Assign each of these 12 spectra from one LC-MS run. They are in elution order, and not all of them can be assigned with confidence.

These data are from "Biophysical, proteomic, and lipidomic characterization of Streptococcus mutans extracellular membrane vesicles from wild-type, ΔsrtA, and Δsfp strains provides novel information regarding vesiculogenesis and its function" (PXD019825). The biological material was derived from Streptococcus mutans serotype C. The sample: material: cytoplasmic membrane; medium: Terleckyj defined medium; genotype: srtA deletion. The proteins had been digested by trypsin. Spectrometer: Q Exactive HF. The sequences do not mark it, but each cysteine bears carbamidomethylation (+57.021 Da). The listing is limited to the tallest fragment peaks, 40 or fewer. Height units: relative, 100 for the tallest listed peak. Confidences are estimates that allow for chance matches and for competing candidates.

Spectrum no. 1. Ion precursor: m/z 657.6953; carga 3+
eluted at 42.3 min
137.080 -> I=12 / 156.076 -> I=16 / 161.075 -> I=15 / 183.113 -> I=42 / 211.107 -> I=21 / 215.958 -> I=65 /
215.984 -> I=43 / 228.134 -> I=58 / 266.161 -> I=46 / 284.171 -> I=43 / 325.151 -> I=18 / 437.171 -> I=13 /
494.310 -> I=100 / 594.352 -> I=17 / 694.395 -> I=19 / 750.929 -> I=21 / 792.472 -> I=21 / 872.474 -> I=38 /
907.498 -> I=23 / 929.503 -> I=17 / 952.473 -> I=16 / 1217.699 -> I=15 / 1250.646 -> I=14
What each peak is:
| m/z | ion |
|---|---|
| 872.47 | y_14^2 |
| 228.13 | b_2 +NL |
| 211.11 | b_2-17 |
Putative IDs: {"NLEGYYFLQRLNTVLK": "60%"}

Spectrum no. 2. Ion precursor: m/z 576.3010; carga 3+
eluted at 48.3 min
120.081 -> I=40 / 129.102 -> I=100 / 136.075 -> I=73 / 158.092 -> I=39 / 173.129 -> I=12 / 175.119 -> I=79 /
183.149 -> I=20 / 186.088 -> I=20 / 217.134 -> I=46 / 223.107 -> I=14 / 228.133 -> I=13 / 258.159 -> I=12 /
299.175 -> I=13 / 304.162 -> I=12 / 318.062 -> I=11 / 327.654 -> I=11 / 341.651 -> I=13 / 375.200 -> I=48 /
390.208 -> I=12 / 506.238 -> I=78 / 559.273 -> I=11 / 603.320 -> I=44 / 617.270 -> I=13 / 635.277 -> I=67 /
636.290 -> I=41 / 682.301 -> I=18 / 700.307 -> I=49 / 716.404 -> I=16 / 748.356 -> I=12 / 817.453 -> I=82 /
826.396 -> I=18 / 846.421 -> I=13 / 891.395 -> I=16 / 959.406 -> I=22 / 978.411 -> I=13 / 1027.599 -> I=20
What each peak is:
| m/z | ion |
|---|---|
| 175.12 | y_1 +R |
| 390.21 | y_3 +TN |
| 603.32 | y_5 +NV |
| 716.40 | y_6 +L |
| 817.45 | y_7 +T |
| 1027.60 | y_9 +PI |
| 700.31 | b_7 |
| 158.09 | y_1-17 |
| 682.30 | b_7-18 |
| 341.65 | b_7-18^2 |
Putative IDs: {"HGLTM[+15.9949]GSPITLNVTNR": "90%"}
Modified residues: oxidation on M5 | Intensity explained: 33% | Bonds covered: 6 of 15 | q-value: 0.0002
Another precursor seems to contribute: GGIMHSYSGSLEMAER (3+, m/z 575.59): b_3 228.13, y_2 304.16, y_3 375.20, y_4 506.24, y_5 635.28

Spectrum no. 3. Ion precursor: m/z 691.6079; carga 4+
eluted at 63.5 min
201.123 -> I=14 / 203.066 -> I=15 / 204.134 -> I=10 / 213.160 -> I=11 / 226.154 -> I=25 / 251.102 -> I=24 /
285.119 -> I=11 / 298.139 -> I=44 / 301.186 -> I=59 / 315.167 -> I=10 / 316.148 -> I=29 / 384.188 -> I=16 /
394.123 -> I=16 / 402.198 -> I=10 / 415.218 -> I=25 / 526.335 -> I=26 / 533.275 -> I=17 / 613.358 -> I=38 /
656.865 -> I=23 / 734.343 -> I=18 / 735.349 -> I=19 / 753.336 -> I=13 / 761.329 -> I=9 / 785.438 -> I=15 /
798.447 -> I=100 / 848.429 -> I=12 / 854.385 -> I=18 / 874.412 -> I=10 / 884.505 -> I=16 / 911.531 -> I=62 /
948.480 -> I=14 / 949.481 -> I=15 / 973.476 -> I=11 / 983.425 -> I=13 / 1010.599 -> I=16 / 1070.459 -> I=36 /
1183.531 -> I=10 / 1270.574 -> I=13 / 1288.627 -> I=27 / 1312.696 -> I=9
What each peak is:
| m/z | ion |
|---|---|
| 204.13 | y_2 +GK |
| 301.19 | y_3 +P |
| 526.34 | y_5 +PK |
| 798.45 | y_8 +GQS |
| 911.53 | y_9 +I |
| 1010.60 | y_10 +V |
| 656.87 | y_14^2 |
| 203.07 | b_2 +DS |
| 316.15 | b_3 +I |
| 415.22 | b_4 +V |
| 785.44 | b_7 +LKE |
| 884.51 | b_8 +V |
| 1288.63 | b_12 |
| 298.14 | b_3-18 |
| 201.12 | int(SI) |
| 213.16 | int(IV) |
| 226.15 | int(PK) |
| 251.10 | int(YS) |
| 315.17 | int(GGTV) |
| 394.12 | int(DDY) |
Putative IDs: {"DSIVLKEVSSDDYSGGTVIGQSPKPGK": "99%"}
Modified residues: none | Intensity explained: 64% | Bonds covered: 13 of 26 | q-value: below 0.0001

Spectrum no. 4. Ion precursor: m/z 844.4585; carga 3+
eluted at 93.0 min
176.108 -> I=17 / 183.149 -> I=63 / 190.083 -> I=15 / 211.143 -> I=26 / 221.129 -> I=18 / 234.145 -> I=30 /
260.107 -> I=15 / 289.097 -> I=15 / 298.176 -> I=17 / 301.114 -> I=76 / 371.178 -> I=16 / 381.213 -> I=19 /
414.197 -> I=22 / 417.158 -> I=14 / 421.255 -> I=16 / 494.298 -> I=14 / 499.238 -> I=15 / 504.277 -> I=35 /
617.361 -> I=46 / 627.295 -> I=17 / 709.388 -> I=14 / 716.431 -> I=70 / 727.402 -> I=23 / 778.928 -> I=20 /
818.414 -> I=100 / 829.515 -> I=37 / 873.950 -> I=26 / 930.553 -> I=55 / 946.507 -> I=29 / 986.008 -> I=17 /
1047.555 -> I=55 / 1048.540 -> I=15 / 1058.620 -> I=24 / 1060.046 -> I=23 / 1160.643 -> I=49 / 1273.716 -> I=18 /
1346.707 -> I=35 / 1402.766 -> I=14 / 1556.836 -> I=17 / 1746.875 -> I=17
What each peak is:
| m/z | ion |
|---|---|
| 234.15 | y_2 +SK |
| 504.28 | y_5 +NGV |
| 617.36 | y_6 +I |
| 716.43 | y_7 +V |
| 829.52 | y_8 +I |
| 930.55 | y_9 +T |
| 1058.62 | y_10 +Q |
| 1346.71 | y_12 +CQ |
| 1556.84 | y_14 +PI |
| 778.93 | y_14^2 |
| 221.13 | a_2 |
| 298.18 | int(PIS) |
| 371.18 | int(PIC) |
| 417.16 | int(CQQ) |
| 627.30 | int(PICQQ) |
Putative IDs: {"FTPISTISQPICQQTIVINGVSK": "90%"}
Modified residues: only the fixed ones | Intensity explained: 39% | Bonds covered: 9 of 22 | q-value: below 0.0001
Another precursor seems to contribute: DGQIMQIGTGEEILTKPANDFVR (3+, m/z 844.76): b_3 301.11, b_4 414.20, y_3 421.26, y_7 818.41, y_8 946.51, y_9 1047.56, y_10 1160.64, y_12 1402.77

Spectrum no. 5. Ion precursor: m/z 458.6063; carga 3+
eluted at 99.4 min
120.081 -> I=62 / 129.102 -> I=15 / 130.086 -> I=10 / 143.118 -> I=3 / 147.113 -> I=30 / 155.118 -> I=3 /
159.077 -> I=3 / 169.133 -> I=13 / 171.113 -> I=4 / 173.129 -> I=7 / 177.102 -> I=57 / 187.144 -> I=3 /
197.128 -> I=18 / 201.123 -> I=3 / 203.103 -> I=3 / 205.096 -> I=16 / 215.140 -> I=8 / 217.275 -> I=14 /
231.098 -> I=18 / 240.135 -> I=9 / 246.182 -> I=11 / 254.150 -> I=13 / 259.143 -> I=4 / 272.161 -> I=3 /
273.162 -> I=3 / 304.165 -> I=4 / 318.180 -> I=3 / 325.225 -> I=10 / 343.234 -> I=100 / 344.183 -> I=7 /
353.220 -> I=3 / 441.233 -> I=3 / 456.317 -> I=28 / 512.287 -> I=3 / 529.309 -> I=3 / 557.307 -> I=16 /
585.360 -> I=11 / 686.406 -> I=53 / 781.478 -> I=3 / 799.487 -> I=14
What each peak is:
| m/z | ion |
|---|---|
| 147.11 | y_1 +K |
| 246.18 | y_2 +V |
| 343.23 | y_3 +P |
| 456.32 | y_4 +I |
| 585.36 | y_5 +E |
| 686.41 | y_6 +T |
| 799.49 | y_7 +I |
| 205.10 | b_2 +GF |
| 318.18 | b_3 +L |
| 129.10 | y_1-18 |
| 130.09 | y_1-17 |
| 325.23 | y_3-18 |
| 781.48 | y_7-18 |
| 557.31 | b_6-18 |
| 177.10 | a_2 |
| 143.12 | int(LG-28) |
| 159.08 | int(GT) |
| 169.13 | int(PV-28) |
| 171.11 | int(LG) |
| 173.13 | int(TV-28) |
| 187.14 | int(IT-28) |
| 197.13 | int(PV) |
| 201.12 | int(TV) |
| 203.10 | int(TE-28) |
| 215.14 | int(IT) |
| 231.10 | int(TE) |
| 254.15 | int(LGT-18) |
| 272.16 | int(LGT) |
| 344.18 | int(ITE) |
| 441.23 | int(TEIP) |
| 120.08 | F immonium |
Putative IDs: {"GFLGTVITEIPVK": "99%"}
Modified residues: none | Intensity explained: 92% | Bonds covered: 9 of 12 | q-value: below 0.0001

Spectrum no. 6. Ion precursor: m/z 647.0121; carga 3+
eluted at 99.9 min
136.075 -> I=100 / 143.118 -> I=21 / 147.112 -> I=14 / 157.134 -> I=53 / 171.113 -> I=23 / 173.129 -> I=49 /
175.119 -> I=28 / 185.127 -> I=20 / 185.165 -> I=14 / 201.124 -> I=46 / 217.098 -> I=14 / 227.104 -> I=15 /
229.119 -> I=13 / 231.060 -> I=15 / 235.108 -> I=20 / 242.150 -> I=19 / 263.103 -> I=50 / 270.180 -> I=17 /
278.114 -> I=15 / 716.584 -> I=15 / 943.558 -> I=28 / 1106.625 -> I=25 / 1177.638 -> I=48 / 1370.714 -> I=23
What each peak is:
| m/z | ion |
|---|---|
| 147.11 | y_1 +K |
| 943.56 | y_8 |
| 1106.63 | y_9 +Y |
| 1177.64 | y_10 +A |
| 263.10 | b_2 +FD |
| 235.11 | a_2 |
| 143.12 | int(VA-28) |
| 171.11 | int(VA) |
| 173.13 | int(TV-28) |
| 201.12 | int(TV) |
| 229.12 | int(VE) |
| 278.11 | int(YN) |
| 136.08 | Y immonium |
Putative IDs: {"FDATVEVAYNLNIDVKK": "90%"}
Modified residues: none | Intensity explained: 66% | Bonds covered: 5 of 16 | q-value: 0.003

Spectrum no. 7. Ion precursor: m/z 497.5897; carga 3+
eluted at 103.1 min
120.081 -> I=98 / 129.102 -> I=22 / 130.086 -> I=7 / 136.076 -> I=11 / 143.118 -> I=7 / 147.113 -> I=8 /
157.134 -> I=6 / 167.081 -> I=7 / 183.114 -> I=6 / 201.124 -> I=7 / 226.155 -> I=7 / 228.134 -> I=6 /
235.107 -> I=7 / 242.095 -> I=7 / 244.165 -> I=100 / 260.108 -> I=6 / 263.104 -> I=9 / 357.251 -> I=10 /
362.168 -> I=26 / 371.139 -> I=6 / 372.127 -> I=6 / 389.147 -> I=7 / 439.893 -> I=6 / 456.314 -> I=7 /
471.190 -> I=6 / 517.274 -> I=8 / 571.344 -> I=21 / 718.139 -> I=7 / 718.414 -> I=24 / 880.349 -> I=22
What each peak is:
| m/z | ion |
|---|---|
| 147.11 | y_1 +K |
| 244.17 | y_2 +P |
| 357.25 | y_3 +L |
| 456.31 | y_4 +V |
| 571.34 | y_5 +D |
| 718.41 | y_6 +F |
| 260.11 | b_2 +QM |
| 389.15 | b_3 +E |
| 129.10 | y_1-18 |
| 130.09 | y_1-17 |
| 226.16 | y_2-18 |
| 242.10 | b_2-18 |
| 371.14 | b_3-18 |
| 372.13 | b_3-17 |
| 471.19 | b_4-17 |
| 235.11 | int(FD-28) |
| 263.10 | int(FD) |
| 362.17 | int(FDV) |
| 120.08 | F immonium |
Putative IDs: {"QMEVDGIFDVLPK": "99%"}
Modified residues: none | Intensity explained: 80% | Bonds covered: 8 of 12 | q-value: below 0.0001

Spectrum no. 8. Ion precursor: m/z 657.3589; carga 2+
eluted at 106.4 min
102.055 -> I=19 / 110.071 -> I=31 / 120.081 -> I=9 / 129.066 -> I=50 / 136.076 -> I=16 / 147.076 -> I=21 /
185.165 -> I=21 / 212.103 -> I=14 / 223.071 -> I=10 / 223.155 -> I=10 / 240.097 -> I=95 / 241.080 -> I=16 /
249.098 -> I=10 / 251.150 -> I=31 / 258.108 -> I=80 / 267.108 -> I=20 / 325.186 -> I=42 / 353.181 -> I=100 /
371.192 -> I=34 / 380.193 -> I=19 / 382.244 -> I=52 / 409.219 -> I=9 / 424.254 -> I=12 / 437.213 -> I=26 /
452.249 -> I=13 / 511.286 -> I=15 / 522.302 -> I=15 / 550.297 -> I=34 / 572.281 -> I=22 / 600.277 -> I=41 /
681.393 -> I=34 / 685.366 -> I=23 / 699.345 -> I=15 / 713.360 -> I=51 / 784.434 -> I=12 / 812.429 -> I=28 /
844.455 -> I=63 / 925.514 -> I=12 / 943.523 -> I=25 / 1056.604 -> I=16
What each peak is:
| m/z | ion |
|---|---|
| 382.24 | y_3 +HLL |
| 511.29 | y_4 +E |
| 681.39 | y_6 +GL |
| 844.46 | y_7 +Y |
| 943.52 | y_8 +V |
| 1056.60 | y_9 +L |
| 258.11 | b_2 +EQ |
| 371.19 | b_3 +L |
| 925.51 | y_8-18 |
| 240.10 | b_2-18 |
| 241.08 | b_2-17 |
| 353.18 | b_3-18 |
| 452.25 | b_4-18 |
| 102.06 | a_1 |
| 223.16 | int(HL-28) |
| 249.10 | int(EH-18) |
| 251.15 | int(HL) |
| 267.11 | int(EH) |
| 380.19 | int(LEH) |
| 437.21 | int(GLEH) |
| 110.07 | H immonium |
| 136.08 | Y immonium |
Putative IDs: {"EQLVYGLEHLL": "99%"}
Modified residues: none | Intensity explained: 63% | Bonds covered: 6 of 10 | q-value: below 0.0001

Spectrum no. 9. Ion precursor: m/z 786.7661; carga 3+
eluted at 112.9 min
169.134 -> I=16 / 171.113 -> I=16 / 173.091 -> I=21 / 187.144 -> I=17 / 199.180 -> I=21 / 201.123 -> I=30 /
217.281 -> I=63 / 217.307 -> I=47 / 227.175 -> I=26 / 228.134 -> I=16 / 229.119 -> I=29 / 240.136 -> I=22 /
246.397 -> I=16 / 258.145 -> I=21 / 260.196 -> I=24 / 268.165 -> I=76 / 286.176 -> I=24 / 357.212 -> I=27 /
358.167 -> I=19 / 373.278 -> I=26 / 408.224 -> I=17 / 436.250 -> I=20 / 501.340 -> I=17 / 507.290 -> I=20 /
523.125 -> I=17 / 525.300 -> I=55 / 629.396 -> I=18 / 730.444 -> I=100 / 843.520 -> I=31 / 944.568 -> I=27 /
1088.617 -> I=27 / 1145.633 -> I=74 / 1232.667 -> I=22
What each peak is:
| m/z | ion |
|---|---|
| 260.20 | y_2 +LK |
| 373.28 | y_3 +L |
| 187.14 | y_3^2 |
| 501.34 | y_4 +Q |
| 629.40 | y_5 +Q |
| 730.44 | y_6 +T |
| 843.52 | y_7 +L |
| 944.57 | y_8 +T |
| 1088.62 | y_10 +GS |
| 1145.63 | y_11 +G |
| 1232.67 | y_12 +S |
| 173.09 | b_2 +AT |
| 286.18 | b_3 +L |
| 357.21 | b_4 +A |
| 268.17 | b_3-18 |
| 525.30 | b_6-18 |
| 171.11 | int(LG) |
| 199.18 | int(LL-28) |
| 227.18 | int(LL) |
| 228.13 | int(GLG) |
| 258.15 | int(ASV) |
Putative IDs: {"ATLASVLGLGENSGGSTLTQQLLK": "99%"}
Modified residues: none | Intensity explained: 68% | Bonds covered: 13 of 23 | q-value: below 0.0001

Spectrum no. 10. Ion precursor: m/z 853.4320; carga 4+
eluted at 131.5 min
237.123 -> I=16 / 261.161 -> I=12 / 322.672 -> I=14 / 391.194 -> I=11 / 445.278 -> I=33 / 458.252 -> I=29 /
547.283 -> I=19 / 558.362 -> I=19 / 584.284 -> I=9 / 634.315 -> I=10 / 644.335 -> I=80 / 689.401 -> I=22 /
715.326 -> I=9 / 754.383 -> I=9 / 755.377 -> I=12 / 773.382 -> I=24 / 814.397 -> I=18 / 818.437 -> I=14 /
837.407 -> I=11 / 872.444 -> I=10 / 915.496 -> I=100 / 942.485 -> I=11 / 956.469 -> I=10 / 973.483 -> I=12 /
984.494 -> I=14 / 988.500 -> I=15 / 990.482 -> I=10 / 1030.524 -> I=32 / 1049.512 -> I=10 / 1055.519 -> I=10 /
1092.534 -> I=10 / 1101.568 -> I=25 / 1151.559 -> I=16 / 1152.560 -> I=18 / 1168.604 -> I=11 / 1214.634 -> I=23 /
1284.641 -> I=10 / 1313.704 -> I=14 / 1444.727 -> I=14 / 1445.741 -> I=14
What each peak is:
| m/z | ion |
|---|---|
| 445.28 | y_4 |
| 558.36 | y_5 +I |
| 689.40 | y_6 +M |
| 818.44 | y_7 +E |
| 915.50 | y_8 +P |
| 458.25 | y_8^2 |
| 1030.52 | y_9 +D |
| 1101.57 | y_10 +A |
| 1214.63 | y_11 +L |
| 1313.70 | y_12 +V |
| 1444.73 | y_13 +M |
| 942.49 | b_9 |
| 1284.64 | b_13 |
| 1049.51 | b_20^2 |
| 1055.52 | y_19-17^2 |
| 634.32 | b_13-17^2 |
| 814.40 | b_16-18^2 |
| 1445.74 | y_13 isotope |
Putative IDs: {"QKAVDTLGEEAAAVFDAHLMVLADPEMIGQIK": "90%"}
Modified residues: none | Intensity explained: 54% | Bonds covered: 12 of 31 | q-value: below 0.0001

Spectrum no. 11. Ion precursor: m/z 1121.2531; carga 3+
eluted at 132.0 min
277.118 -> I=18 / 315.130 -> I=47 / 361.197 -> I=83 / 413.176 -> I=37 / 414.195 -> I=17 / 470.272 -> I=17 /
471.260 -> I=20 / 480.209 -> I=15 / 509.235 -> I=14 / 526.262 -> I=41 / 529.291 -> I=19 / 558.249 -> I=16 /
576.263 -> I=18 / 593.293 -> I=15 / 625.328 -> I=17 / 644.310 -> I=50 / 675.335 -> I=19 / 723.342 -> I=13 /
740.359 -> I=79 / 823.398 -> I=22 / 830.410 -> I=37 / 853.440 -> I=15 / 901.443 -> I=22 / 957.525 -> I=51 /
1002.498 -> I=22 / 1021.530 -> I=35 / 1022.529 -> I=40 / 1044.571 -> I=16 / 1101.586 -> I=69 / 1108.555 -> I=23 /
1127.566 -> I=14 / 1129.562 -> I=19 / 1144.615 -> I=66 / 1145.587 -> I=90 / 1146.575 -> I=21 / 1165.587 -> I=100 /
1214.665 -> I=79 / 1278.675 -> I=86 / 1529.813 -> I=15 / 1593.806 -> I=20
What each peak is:
| m/z | ion |
|---|---|
| 480.21 | y_4 |
| 593.29 | y_5 +L |
| 740.36 | y_6 +F |
| 853.44 | y_7 +L |
| 1021.53 | y_9 +PA |
| 1108.56 | y_10 +S |
| 1165.59 | y_11 +G |
| 1278.68 | y_12 +I |
| 1593.81 | y_15 +DTV |
| 277.12 | b_2 +EF |
| 576.26 | b_5 +IDA |
| 675.34 | b_6 +V |
| 529.29 | y_5-64 |
| 723.34 | y_6-17 |
| 1044.57 | y_10-64 |
| 1101.59 | y_11-64 |
| 1214.67 | y_12-64 |
| 1529.81 | y_15-64 |
| 558.25 | b_5-18 |
| 1127.57 | b_10-17 |
| 413.18 | int(PSNN) |
| 470.27 | int(KNNI) |
| 526.26 | int(PSNNL) |
| 625.33 | int(PSNNLV) |
| 1022.53 | y_9 isotope |
Putative IDs: {"EFIDAVKNNIPSNNLVDTVIGSPALFLEGM[+15.9949]K": "90%"}
Modified residues: oxidation on M30 | Intensity explained: 59% | Bonds covered: 12 of 30 | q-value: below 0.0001

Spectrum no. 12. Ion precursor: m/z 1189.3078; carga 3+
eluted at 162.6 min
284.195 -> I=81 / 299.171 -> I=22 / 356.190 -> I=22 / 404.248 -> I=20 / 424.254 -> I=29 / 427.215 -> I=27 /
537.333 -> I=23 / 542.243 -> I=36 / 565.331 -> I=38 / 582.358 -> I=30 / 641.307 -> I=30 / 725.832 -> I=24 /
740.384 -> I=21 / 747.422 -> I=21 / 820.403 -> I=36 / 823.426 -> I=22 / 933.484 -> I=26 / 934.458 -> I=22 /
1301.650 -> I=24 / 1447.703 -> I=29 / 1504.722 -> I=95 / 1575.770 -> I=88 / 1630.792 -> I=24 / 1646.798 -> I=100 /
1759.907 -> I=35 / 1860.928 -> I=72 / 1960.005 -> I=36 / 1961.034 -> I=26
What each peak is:
| m/z | ion |
|---|---|
| 404.25 | y_3 +KEK |
| 820.40 | y_7 |
| 933.48 | y_8 +L |
| 1447.70 | y_13 |
| 1504.72 | y_14 +G |
| 1575.77 | y_15 +A |
| 1646.80 | y_16 +A |
| 1759.91 | y_17 +L |
| 1860.93 | y_18 +T |
| 1960.01 | y_19 +V |
| 284.20 | b_3 +GLL |
| 582.36 | b_6 +LNA |
| 565.33 | b_6-17 |
| 299.17 | int(LNA) |
| 427.22 | int(PITD) |
| 542.24 | int(PITDD) |
| 641.31 | int(PITDDV) |
Putative IDs: {"GLLLNALSIAPITDDVVTLAAGSANEILTAEDKEK": "90%"}
Modified residues: none | Intensity explained: 76% | Bonds covered: 12 of 34 | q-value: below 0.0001